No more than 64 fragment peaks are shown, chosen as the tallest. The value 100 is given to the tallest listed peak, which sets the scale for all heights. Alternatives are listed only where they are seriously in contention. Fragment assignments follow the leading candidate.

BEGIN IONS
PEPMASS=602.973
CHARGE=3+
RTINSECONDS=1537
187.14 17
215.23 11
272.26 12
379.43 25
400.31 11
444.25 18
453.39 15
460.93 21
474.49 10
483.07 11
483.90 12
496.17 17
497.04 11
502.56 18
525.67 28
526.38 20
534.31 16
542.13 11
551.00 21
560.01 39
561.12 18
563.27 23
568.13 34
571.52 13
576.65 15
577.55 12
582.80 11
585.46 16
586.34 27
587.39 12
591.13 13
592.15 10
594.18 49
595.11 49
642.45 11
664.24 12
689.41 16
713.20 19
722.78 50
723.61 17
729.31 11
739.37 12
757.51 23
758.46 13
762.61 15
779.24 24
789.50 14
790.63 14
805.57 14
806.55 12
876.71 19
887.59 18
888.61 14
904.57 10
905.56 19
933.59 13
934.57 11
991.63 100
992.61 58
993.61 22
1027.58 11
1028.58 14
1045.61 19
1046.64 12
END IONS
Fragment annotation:
- y10 2+, 560.01
- y7 2+, 379.43
- y7, 757.51
- y8 2+, 460.93
- b5-H2O or b10 2+, 444.25
- y4, 502.56
- b10, 887.59
- b8, 689.41
- y7 isotope, 758.46
- y2, 272.26
- y6-H2O, 642.45
Proposed peptides:
1. FGDAAVGAVVYPSAETPR, probability 90%
Elemental formula: C81H123N21O26 | Monoisotopic mass: 1805.8948 Da | Intensity explained: 17% | Source protein: 60S_ribosomal_protein_L13_-_putative (LINF_290032300, A0A6L0XVC3) | Observed mass: 1805.897 Da

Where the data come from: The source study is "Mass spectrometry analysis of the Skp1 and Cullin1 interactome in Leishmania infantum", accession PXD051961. Sample origin: Leishmania infantum. The sample: material: promastigote cells; genotype: 3xmyc-mCherry::SKP1 tagged; treatment: anti-myc pull-down, bait SKP1; extract: anti-myc immunoprecipitate, on-bead tryptic digest. Protease for the digest: trypsin. Run on LTQ Orbitrap Velos, fragmented with CID. Expect fragment mass errors of up to 0.5 m/z.